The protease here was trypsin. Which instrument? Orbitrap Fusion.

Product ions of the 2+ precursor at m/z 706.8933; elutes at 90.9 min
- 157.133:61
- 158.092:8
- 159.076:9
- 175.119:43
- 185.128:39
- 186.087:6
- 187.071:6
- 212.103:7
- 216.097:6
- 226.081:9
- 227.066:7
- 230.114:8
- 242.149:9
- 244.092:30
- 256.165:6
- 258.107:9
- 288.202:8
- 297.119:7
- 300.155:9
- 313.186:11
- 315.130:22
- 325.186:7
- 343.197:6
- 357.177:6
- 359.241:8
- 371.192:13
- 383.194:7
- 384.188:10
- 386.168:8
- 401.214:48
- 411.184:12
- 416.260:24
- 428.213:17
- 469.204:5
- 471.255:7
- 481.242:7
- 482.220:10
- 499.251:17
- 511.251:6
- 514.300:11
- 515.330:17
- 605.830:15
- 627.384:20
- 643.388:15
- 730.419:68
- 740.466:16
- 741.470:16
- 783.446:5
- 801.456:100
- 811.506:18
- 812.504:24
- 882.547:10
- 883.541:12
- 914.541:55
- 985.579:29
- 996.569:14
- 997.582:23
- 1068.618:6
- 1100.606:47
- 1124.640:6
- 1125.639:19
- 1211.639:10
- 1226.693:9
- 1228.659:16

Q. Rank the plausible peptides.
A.
1. AIQDALASQVGAIR: 0.99

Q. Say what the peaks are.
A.
157.13	a2
158.09	y1-NH3
159.08	AS internal
175.12	y1
185.13	b2
187.07	DA internal
216.10	SQ internal
242.15	IQ internal
244.09	QD internal
256.17	ALA internal
288.20	y2
300.16	DAL internal
313.19	b3
315.13	QDA internal
357.18	IQD internal
359.24	y3
371.19	DALA internal
411.18	b4-NH3
416.26	y4
428.21	b4
471.26	a5
481.24	b5-H2O
482.22	b5-NH3
499.25	b5
515.33	y5
605.83	y12-H2O^2+
643.39	y6
730.42	y7
783.45	y8-H2O
801.46	y8
914.54	y9
985.58	y10
1100.61	y11
1211.64	y12-NH3
1228.66	y12
Probable co-eluting peptide: ALTGANAAILIPER, charge 2, m/z 705.41; its peaks: b4 343.20, y3 401.21, y4 514.30, y5 627.38, y6 740.47, y7 811.51, y11 1124.64